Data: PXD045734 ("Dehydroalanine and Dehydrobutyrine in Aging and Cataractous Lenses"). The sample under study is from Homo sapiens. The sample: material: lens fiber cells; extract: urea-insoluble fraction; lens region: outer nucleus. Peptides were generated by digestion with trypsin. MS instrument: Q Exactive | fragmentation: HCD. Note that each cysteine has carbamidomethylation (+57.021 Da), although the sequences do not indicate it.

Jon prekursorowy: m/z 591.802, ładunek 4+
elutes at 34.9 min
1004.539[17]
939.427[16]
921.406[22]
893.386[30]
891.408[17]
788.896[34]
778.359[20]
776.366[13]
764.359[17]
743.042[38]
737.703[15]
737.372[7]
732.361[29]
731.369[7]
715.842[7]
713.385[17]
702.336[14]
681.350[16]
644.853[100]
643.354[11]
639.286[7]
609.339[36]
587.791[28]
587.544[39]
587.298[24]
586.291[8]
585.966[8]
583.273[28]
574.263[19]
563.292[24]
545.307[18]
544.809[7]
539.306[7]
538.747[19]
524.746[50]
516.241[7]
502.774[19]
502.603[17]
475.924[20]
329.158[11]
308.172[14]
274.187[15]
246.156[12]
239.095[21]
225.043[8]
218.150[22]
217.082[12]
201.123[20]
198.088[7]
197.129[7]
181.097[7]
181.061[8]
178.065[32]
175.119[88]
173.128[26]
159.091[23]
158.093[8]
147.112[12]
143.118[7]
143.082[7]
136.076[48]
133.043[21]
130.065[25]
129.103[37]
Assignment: HWREWGSHAQTSQIQ(+0.98)SIRR, 65% / HWREWGSHAQTSQ(+0.98)IQSIRR, 10% / HWREWGSHAQ(+0.98)TSQIQSIRR, 10% / another sequence or form, 15%
The peaks do not settle the modification site.
Taxon: Homo sapiens
Peak labels, taking the likeliest candidate: 175.12 y1 | 545.31 y9++ | 609.34 y10++ | 644.85 y11++ | 713.39 y12++ | 475.92 y12+++ | 585.97 y15+++ | 743.04 y18+++ | 939.43 b7 | 538.75 b8++ | 574.26 b9++ | 158.09 y1-NH3 | 643.35 y5-NH3 | 921.41 b7-H2O | 587.30 precursor-H2O++++ | 587.54 precursor-NH3++++ | 159.09 immonium W | 587.79 precursor-NH3++++ isotope